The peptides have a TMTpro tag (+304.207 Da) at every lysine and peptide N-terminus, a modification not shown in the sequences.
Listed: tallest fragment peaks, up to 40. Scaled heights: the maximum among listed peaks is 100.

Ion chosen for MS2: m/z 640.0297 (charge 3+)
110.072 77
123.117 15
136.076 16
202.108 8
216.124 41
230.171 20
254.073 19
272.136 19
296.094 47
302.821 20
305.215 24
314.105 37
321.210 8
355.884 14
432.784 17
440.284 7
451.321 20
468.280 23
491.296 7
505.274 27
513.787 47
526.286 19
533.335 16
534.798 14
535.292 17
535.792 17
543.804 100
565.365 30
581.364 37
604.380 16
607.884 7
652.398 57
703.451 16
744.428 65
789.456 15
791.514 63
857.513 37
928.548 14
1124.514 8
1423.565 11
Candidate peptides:
  YLYLASNHSNK | high, 99%
Mods: only the fixed ones
Chemical formula: C75[13C]14H138N18[15N]4O24
Explained intensity: 40%
Backbone bonds with an ion: 9 of 10
From protein: Amine oxidase [copper-containing] 3 (Aoc3, O70423)
Residues: 586-596
Measured neutral mass: 1917.067 Da
Residues the ladder does not order: S6-N7
Identified fragments:
- 110.07: immonium H
- 136.08: immonium Y
- 305.22: intact tag
- 440.28: a1
- 451.32: y1
- 468.28: b1
- 565.37: y2
- 581.36: b2
- 652.40: y3
- 744.43: b3
- 789.46: y4
- 857.51: b4
- 928.55: b5

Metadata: organism=Mus musculus. Conditions of this sample: run type: fraction series; material: white adipose tissue; fraction: basic pH reverse phase fraction 40. Peptides were produced with trypsin as the protease. Spectra were recorded on Q Exactive HF using HCD fragmentation.